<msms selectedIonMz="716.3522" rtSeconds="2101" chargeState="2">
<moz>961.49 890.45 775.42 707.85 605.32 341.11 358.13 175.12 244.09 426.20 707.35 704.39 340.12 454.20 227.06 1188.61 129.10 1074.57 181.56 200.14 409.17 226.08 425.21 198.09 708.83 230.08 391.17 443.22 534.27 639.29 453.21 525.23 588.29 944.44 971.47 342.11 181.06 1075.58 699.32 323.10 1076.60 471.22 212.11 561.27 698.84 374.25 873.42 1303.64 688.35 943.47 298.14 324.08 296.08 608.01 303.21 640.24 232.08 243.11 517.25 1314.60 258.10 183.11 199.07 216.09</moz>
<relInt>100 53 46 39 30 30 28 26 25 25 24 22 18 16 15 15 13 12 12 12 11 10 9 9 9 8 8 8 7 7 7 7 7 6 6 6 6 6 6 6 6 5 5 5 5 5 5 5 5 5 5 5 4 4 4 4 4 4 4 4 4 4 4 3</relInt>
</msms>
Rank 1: QDNIADAVAC(cam)AKR (confidence 99%)
PTMs: carbamidomethylation on C10
Molecular formula: C57H98N20O21S
Precursor error: -2.6 ppm
Share of listed intensity explained: 73%
Bonds covered: 11 of 12
Taxon: Homo sapiens
Measured neutral mass: 1430.690 Da
Fragment matches: 175.12 y1, 303.21 y2, 374.25 y3, 605.32 y5, 704.39 y6, 775.42 y7, 890.45 y8, 961.49 y9, 1074.57 y10, 1188.61 y11, 1303.64 y12, 244.09 b2, 358.13 b3, 471.22 b4, 588.29 y5-NH3, 873.42 y8-NH3, 943.47 y9-H2O, 226.08 b2-H2O, 227.06 b2-NH3, 340.12 b3-H2O, 341.11 b3-NH3, 453.21 b4-H2O, 454.20 b4-NH3, 525.23 b5-NH3, 216.09 a2, 443.22 a4, 707.35 prec-H2O++, 200.14 AK internal, 230.08 DN internal, 232.08 AC(cam) internal, 707.85 prec-H2O++ iso1

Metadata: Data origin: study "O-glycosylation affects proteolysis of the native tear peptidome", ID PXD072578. Species: Homo sapiens. Sample details: material: tear fluid; extract: endogenous peptides (10 kDa filtrate). These peptides were analyzed without prior protease digestion. Fragmentation: HCD; instrument: Orbitrap Eclipse.